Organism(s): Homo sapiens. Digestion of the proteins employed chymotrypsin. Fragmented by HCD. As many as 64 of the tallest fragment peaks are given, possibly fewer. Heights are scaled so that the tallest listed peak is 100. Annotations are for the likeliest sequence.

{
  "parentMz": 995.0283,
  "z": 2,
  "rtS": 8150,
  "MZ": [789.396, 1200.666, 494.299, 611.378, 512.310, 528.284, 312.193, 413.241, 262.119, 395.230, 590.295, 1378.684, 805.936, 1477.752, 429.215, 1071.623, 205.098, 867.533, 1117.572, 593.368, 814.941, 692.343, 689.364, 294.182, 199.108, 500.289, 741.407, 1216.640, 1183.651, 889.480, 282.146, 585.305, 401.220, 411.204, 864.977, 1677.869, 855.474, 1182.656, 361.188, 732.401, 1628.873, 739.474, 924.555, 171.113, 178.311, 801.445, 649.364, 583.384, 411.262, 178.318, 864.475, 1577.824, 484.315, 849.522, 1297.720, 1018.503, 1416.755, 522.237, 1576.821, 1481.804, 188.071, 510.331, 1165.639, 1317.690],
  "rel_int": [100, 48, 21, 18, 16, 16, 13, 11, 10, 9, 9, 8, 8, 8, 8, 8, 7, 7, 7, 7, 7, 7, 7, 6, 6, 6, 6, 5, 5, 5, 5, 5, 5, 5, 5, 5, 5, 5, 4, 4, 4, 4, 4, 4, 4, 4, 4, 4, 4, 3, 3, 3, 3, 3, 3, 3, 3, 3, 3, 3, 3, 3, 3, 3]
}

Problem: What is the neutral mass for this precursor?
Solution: Result 1988.042 Da; calc: (m/z − 1.00728) × 2.

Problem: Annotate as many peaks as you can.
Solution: 205.098 -> y_1; 262.119 -> y_2; 361.188 -> y_3; 692.343 -> y_6; 789.396 -> y_7; 1378.684 -> y_12; 1477.752 -> y_13; 1576.821 -> y_14; 1677.869 -> y_15; 199.108 -> b_2; 312.193 -> b_3; 413.241 -> b_4; 512.310 -> b_5; 611.378 -> b_6; 739.474 -> b_7; 867.533 -> b_8; 924.555 -> b_9; 1071.623 -> b_10; 1200.666 -> b_11; 1297.720 -> b_12; 649.364 -> b_12++; 1481.804 -> b_14; 741.407 -> b_14++; 1628.873 -> b_15; 814.941 -> b_15++; 864.475 -> b_16++; 294.182 -> b_3-H2O; 395.230 -> b_4-H2O; 494.299 -> b_5-H2O; 593.368 -> b_6-H2O; 849.522 -> b_8-H2O; 1182.656 -> b_11-H2O; 732.401 -> b_14-H2O++; 805.936 -> b_15-H2O++; 855.474 -> b_16-H2O++; 171.113 -> a_2; 484.315 -> a_5; 583.384 -> a_6; 282.146 -> int(PPS); 411.262 -> int(PITV); 429.215 -> int(PPSF); 510.331 -> int(PITVV); 528.284 -> int(PPSFV); 585.305 -> int(PPSFVG); 864.977 -> b_16++ iso1; 1183.651 -> b_11-H2O iso1; 1577.824 -> y_14 iso1

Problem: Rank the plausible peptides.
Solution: TPITVVKQGFEPPSFVGW (0.99)

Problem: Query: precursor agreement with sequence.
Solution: The m/z should be 995.0277 in theory, so the error is +0.7 ppm.

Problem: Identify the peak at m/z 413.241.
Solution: The signal at m/z 413.241 corresponds to b_4, namely the first 4 residues (TPIT), charge 1+.

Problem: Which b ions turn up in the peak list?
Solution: b2, b3, b4, b5, b6, b7, b8, b9, b10, b11, b12, b14, b15 and b16.